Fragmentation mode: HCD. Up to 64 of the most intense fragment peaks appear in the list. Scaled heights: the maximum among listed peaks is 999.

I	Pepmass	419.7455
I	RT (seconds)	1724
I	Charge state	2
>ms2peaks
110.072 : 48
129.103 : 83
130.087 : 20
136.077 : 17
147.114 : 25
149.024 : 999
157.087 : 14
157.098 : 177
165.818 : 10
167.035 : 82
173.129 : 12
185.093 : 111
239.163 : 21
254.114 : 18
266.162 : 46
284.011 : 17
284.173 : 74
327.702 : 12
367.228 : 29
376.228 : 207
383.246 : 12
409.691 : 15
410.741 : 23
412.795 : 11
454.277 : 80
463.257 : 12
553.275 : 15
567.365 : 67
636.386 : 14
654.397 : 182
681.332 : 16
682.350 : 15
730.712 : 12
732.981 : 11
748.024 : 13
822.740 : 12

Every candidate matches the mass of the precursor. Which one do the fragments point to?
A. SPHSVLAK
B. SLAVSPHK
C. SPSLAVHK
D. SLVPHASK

C, peptide SPSLAVHK. The matched b and y ions number 5 for A, 3 for B, 9 for C and 2 for D.

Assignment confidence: 99%
Identified fragments:
376.228: y7++
654.397: y6
157.098: a2
185.093: b2
129.103: y1-H2O
454.277: y4
284.173: y2
567.365: y5
110.072: H immonium
266.162: y2-H2O
147.114: y1
410.741: parent-H2O++
130.087: y1-NH3
254.114: b3-H2O
636.386: y6-H2O
327.702: y6++
383.246: y3